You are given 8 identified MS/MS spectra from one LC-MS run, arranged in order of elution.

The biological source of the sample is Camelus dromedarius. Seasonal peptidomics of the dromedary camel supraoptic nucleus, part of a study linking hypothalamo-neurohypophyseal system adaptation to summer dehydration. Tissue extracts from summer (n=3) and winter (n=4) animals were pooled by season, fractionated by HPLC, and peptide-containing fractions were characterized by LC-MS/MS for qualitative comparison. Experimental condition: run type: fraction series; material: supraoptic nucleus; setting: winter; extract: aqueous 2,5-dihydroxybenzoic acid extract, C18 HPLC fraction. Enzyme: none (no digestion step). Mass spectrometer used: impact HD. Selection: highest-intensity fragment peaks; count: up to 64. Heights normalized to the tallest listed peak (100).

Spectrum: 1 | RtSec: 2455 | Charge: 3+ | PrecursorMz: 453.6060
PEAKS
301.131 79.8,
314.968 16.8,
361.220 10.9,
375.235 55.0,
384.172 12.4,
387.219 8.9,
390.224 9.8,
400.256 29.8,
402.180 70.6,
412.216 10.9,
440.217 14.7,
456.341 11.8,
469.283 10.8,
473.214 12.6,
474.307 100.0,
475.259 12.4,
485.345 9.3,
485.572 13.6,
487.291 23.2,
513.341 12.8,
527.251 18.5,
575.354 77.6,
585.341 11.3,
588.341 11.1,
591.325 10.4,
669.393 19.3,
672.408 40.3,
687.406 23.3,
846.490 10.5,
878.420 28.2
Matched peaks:
y3	375.235
y4	474.307
y5	575.354
y6	672.408
b4	400.256
b5	513.341
b7	687.406
b7-H2O	669.393
a5	485.345
Best hit: VTKAISSPTVSRL [very strong]
Formula: C59H107N17O19; Cleavages seen: 6 of 12; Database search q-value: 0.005; Order not shown by the fragments: V1-A4, S11-L13

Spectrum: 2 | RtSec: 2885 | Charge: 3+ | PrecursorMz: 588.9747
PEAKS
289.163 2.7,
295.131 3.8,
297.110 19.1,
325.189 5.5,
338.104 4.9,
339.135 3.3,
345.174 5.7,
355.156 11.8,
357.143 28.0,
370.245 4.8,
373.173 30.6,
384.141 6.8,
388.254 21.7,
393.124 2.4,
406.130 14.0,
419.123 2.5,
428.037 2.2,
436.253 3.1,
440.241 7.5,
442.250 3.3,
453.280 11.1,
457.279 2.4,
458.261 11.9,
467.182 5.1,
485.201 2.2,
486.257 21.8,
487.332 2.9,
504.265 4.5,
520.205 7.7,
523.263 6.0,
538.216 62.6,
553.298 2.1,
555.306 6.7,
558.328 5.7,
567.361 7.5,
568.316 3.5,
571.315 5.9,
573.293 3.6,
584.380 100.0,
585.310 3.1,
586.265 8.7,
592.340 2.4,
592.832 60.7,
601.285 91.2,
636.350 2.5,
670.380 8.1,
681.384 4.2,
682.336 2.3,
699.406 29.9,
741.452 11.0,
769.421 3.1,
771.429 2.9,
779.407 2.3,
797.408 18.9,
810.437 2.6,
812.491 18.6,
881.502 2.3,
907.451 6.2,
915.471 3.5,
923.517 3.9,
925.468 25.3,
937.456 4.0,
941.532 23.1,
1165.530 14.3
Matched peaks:
y2	297.110
y3	384.141
y5	538.216
b5	571.315
b6	670.380
b7	771.429
y5-H2O	520.205
b5-H2O	553.298
Best hit: ALKEEVTKSIQPGSDY [strong]
Formula: C77H125N19O28; Cleavages seen: 6 of 15; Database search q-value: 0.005; Order not shown by the fragments: A1-E5, K8-Q11, P12-G13, D15-Y16

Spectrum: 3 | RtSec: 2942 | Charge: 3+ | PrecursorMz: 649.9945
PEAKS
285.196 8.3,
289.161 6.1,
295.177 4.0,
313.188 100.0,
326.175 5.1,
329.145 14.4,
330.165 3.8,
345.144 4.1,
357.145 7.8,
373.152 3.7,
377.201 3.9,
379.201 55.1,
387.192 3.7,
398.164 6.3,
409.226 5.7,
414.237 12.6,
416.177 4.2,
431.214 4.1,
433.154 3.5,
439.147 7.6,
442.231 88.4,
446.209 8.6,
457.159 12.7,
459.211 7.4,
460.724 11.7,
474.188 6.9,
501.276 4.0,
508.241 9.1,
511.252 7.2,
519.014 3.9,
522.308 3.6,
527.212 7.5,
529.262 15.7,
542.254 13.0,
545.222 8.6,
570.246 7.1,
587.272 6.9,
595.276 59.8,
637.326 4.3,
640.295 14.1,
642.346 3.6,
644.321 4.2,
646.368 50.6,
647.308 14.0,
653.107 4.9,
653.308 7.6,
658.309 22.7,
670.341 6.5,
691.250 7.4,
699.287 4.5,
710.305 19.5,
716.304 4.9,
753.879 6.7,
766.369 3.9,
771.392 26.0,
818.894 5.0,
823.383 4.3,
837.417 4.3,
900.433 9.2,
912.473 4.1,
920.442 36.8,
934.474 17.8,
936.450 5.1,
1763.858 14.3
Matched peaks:
y3	379.201
y4	508.241
y5	595.276
y6	710.305
y7	823.383
y8	920.442
y8^2	460.724
y13^2	753.879
y15	1763.858
b3	313.188
b4	442.231
b5	529.262
b6	658.309
b7	771.392
b8	900.433
y11-NH3^2	637.326
b3-H2O	295.177
b5-H2O	511.252
b6-H2O	640.295
a3	285.196
a4	414.237
parent-NH3^3	644.321
internal AQE	329.145
internal SEI	330.165
internal QES	345.144
internal AQES	416.177
internal ESEI	459.211
internal QESE	474.188
Best hit: IAQESEIEKPIDSETKM [very strong]
Formula: C82H138N20O32S; Cleavages seen: 13 of 16; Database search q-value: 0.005; Order not shown by the fragments: I1-A2, T15-M17

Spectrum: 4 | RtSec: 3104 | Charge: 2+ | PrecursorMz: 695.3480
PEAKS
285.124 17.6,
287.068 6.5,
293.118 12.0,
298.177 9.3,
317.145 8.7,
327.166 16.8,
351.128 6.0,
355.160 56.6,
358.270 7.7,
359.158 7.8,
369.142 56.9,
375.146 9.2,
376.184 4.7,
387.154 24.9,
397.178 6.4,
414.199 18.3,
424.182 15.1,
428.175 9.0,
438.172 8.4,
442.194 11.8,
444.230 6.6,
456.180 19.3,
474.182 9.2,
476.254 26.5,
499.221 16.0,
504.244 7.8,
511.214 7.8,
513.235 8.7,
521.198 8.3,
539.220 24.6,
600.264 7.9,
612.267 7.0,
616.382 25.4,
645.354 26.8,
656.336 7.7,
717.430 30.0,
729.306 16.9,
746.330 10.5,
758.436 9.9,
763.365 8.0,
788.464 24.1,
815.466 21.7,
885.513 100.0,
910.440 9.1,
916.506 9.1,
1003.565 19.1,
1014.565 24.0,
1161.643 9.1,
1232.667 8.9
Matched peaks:
y5	645.354
y6	758.436
y7	815.466
y8	916.506
b3	387.154
b4	474.182
b3-H2O	369.142
a3	359.158
internal QST	317.145
Best hit: EEQSTGLEREVL [strong]
Formula: C57H96N16O24; Cleavages seen: 5 of 11; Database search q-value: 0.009; Order not shown by the fragments: E1-Q3, E8-L12

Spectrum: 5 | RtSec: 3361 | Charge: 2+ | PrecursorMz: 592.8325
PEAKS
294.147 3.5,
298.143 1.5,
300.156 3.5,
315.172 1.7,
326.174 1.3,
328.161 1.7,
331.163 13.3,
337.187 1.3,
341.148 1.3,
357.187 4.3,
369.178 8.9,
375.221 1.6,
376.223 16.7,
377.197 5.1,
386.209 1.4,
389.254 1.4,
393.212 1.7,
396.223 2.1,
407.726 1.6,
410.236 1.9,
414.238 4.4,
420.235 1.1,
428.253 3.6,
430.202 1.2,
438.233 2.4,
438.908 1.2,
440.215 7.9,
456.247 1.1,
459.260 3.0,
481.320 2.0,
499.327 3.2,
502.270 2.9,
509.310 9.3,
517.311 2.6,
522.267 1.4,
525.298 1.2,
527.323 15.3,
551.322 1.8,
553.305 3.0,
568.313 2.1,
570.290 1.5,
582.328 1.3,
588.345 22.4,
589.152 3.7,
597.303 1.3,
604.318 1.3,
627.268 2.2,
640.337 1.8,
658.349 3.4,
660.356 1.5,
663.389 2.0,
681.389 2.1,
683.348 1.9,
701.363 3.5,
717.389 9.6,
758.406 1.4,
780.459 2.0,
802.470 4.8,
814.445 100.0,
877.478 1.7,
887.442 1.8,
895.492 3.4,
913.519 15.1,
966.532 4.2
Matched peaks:
y7	658.349
b3	315.172
b4	414.238
b5	527.323
b7	681.389
b8	780.459
b9	895.492
b10	966.532
y7-H2O	640.337
b3-NH3	298.143
b4-H2O	396.223
b5-H2O	509.310
b7-H2O	663.389
b9-H2O	877.478
a5	499.327
Best hit: EGKVLPGVDALS [very strong]
Formula: C52H89N13O18; Cleavages seen: 7 of 11; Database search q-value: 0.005; Order not shown by the fragments: E1-K3, P6-G7, L11-S12

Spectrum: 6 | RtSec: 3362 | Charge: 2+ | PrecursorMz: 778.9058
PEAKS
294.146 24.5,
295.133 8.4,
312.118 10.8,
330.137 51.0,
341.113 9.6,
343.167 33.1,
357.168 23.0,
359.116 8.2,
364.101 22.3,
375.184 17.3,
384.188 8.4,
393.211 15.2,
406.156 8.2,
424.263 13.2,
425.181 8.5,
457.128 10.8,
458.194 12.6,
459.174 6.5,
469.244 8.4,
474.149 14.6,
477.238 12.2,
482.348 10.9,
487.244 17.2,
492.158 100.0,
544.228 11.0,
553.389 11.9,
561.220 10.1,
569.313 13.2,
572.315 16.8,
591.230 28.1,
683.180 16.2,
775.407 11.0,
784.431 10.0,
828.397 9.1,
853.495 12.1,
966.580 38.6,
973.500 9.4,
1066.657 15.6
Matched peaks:
y3	364.101
y4	492.158
y5	591.230
b4	482.348
b5	553.389
b8	853.495
b9	966.580
y4-H2O	474.149
internal VQDD	458.194
Best hit: VRILANGEIVQDDD [strong]
Formula: C65H109N19O25; Cleavages seen: 6 of 13; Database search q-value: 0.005; Order not shown by the fragments: V1-L4, N6-E8

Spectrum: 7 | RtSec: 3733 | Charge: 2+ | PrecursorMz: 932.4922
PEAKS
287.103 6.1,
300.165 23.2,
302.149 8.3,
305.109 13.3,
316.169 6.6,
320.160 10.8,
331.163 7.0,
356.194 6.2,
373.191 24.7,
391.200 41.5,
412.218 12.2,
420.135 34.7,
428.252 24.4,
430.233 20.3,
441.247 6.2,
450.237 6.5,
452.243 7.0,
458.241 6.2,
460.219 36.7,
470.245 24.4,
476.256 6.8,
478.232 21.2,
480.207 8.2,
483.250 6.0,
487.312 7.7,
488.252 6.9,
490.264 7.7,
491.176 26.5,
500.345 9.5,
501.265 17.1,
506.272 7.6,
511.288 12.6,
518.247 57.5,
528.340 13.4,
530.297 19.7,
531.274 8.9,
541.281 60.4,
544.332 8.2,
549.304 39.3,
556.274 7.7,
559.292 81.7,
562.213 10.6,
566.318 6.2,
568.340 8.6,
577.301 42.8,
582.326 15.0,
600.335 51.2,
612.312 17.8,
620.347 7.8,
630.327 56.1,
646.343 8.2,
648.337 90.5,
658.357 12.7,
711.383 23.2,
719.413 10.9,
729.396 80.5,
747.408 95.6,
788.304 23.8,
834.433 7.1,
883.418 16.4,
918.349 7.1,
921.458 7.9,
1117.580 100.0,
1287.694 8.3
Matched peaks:
y5	518.247
y6	646.343
y8	834.433
y9	921.458
y11	1117.580
y11^2	559.292
y13	1287.694
b3	320.160
b4	391.200
b5	478.232
b6	577.301
b7	648.337
b8	747.408
b3-H2O	302.149
b4-H2O	373.191
b5-H2O	460.219
b7-H2O	630.327
b8-H2O	729.396
a5	450.237
a6	549.304
a7	620.347
a8	719.413
internal ATAS	331.163
internal PVSTSK	600.335
Best hit: FATASVAVPVSTSKPSSDL [very strong]
Formula: C82H134N20O29; Cleavages seen: 10 of 18; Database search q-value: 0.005; Order not shown by the fragments: F1-T3, P9-V10, T12-S13, P15-L19

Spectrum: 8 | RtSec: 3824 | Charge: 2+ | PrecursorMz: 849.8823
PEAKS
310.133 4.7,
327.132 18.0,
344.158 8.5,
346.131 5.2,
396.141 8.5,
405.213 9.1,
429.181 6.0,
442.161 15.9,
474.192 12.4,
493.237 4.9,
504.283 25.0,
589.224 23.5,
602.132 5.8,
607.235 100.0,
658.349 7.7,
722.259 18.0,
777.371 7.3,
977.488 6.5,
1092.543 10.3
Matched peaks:
y3	396.141
y5	607.235
y6	722.259
b3	405.213
b4	504.283
b7	777.371
b9	977.488
y5-H2O	589.224
internal DPN	327.132
Best hit: FEKVGDTSLDPNDFD [strong]
Formula: C74H107N17O29; Cleavages seen: 6 of 14; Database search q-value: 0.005; Order not shown by the fragments: F1-K3, G5-T7, S8-L9, P11-N12, D13-D15